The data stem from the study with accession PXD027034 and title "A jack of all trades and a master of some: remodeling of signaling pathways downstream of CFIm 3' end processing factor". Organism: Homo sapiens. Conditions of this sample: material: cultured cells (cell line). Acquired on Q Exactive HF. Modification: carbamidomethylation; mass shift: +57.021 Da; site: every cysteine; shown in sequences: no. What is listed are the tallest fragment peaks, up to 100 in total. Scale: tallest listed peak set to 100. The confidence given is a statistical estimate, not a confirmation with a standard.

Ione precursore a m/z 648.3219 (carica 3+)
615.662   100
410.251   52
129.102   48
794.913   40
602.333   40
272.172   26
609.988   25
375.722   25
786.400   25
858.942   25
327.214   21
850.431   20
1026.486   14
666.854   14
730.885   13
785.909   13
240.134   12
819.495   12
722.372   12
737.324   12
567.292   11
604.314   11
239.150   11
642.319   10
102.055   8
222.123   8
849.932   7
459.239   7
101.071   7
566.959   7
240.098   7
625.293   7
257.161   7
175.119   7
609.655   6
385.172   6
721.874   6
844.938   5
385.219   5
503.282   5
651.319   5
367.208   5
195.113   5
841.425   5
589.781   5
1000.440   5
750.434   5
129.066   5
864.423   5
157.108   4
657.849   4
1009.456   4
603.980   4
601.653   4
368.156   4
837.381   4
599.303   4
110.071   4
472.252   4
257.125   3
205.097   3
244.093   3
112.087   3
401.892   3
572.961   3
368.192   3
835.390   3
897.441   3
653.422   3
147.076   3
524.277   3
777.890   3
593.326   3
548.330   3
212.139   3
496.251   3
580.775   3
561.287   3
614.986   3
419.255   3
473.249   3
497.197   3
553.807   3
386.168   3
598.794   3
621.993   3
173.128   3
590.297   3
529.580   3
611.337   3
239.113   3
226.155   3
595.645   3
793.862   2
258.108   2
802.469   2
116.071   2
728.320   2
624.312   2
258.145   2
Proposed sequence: KQQQEPTGEPS[+79.9663]PKRPR
Probability: 99%
Monoisotopic mass: 1941.9422 Da; Precursor mass error: +0.9 ppm; Backbone bonds with an ion: 8 of 15; Protein: High mobility group protein HMGI-C (HMGA2, P52926); Organism: Homo sapiens; Observed mass: 1941.944 Da; Residues the ladder does not order: K1-Q2, Q4-E5, P6-G8, P10-S11, P12-R14
Ion assignments: 175.119 -> y1+ | 272.172 -> y2+ | 653.422 -> y5+ | 327.214 -> y5++ | 459.239 -> y7++ | 651.319 -> y11++ | 257.161 -> b2+ | 385.219 -> b3+ | 642.319 -> b5+ | 897.441 -> b8+ | 1026.486 -> b9+ | 157.108 -> y1-H2O+ | 819.495 -> y7-H3PO4+ | 410.251 -> y7-H3PO4++ | 503.282 -> y9-H3PO4++ | 553.807 -> y10-H3PO4++ | 602.333 -> y11-H3PO4++ | 666.854 -> y12-H3PO4++ | 730.885 -> y13-H3PO4++ | 794.913 -> y14-H3PO4++ | 835.390 -> y14-NH3++ | 858.942 -> y15-H3PO4++ | 239.150 -> b2-H2O+ | 240.134 -> b2-NH3+ | 367.208 -> b3-H2O+ | 368.192 -> b3-NH3+ | 496.251 -> b4-NH3+ | 624.312 -> b5-H2O+ | 625.293 -> b5-NH3+ | 1009.456 -> b9-NH3+ | 615.662 -> precursor-H3PO4+++ | 226.155 -> int PK | 240.098 -> int QE-H2O | 257.125 -> int QQ | 258.108 -> int QE | 368.156 -> int QQE-H2O | 385.172 -> int EPTG | 386.168 -> int QQE | 101.071 -> immonium Q | 102.055 -> immonium E | 112.087 -> immonium R-NH3